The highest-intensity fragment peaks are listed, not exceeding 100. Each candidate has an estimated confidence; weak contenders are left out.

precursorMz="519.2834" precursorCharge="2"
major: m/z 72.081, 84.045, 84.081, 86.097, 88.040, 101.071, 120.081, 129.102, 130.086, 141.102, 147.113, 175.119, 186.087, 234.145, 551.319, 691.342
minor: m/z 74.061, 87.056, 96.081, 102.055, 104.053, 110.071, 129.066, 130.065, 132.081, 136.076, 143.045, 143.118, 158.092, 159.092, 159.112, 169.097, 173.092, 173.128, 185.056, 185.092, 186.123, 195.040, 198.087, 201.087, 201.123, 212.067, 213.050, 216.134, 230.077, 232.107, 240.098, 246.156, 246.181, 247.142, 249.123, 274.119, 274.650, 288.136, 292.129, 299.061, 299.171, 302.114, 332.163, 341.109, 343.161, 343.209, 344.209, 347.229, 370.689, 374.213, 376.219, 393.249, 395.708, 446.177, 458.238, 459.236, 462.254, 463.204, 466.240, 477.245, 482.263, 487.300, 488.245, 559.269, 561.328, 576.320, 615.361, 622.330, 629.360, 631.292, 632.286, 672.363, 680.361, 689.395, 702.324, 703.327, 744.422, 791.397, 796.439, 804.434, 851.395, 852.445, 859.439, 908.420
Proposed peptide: (+57.02)-KYQVDLSK
Certainty: 55%
Alternative assignments: K(+57.02)YQVDLSK (30%)
Protein match: Sodium/potassium-transporting ATPase subunit alpha-2 (Atp1a2, Q6PIE5)
Taxon: Mus musculus
Measured neutral mass: 1036.552 Da
Peak identities, taking the likeliest candidate: immonium V (72.081), immonium Q-17 (84.045), immonium K-17 (84.081), immonium L/I (86.097), immonium D (88.040), immonium Q (101.071), y1-18 (129.102), y1-17 (130.086), immonium Y (136.076), y1 (147.113), b1 (186.123), y2-18 (216.134), y2 (234.145), b2-17 (332.163), internal QVD (343.161), y3 (347.229), b3-18 (459.236), y4 (462.254), b3 (477.245), y5 (561.328), b4 (576.320), y6-17 (672.363), y6 (689.395), b5 (691.342), b6 (804.434), y7 (852.445)

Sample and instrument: Organism of origin: Mus musculus. Sample details: genotype: wild type. Digestion was done with trypsin. The instrument was Q Exactive Plus, and the fragmentation method was HCD.